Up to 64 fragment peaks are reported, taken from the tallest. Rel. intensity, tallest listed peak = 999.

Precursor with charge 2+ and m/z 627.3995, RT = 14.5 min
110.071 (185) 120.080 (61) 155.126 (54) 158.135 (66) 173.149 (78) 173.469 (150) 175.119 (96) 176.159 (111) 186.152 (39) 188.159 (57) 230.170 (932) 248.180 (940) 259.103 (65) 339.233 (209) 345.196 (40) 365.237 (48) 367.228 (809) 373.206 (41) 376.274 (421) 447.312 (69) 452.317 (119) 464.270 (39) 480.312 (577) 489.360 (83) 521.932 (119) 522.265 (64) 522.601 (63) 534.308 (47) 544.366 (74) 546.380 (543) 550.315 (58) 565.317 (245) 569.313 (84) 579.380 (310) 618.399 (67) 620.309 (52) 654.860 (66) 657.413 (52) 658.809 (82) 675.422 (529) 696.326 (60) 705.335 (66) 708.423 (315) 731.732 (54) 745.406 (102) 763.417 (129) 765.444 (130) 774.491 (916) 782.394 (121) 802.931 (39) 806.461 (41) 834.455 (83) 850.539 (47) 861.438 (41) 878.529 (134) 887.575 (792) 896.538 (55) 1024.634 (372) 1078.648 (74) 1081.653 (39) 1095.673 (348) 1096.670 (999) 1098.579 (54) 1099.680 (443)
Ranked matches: {"[+229.1629]-HIVEGLK[+229.1629]": "99%"}
Error: -5.1 ppm; Intensity explained: 54%; Bond coverage: 6 of 6; Protein: NADP-dependent oxidoreductase domain-containing protein (CTHT_0073980, G0SI00); Protein positions: 116-122; Neutral mass: 1252.784 Da
Marked peaks: 110.07 = imm(H), 230.17 = cleaved tag, 339.23 = a1, 367.23 = b1, 376.27 = y1, 452.32 = a2, 480.31 = b2, 489.36 = y2, 546.38 = y3, 579.38 = b3, 618.40 = p-H2O^2+, 657.41 = y4-H2O, 675.42 = y4, 708.42 = b4, 765.44 = b5, 774.49 = y5, 878.53 = b6, 887.58 = y6

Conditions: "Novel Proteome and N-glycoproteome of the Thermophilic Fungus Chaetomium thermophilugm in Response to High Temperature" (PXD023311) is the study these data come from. This one is from Thermochaetoides thermophila. Conditions of this sample: strain: CGMCC 3.17990; material: mycelium; medium: CCM medium; time: 3 days growth; temperature: 30, 50 and 55 °C mixed in one TMT set; fraction: 10. Cleavage enzyme: trypsin. Note that the data were acquired on Q Exactive Plus with HCD fragmentation.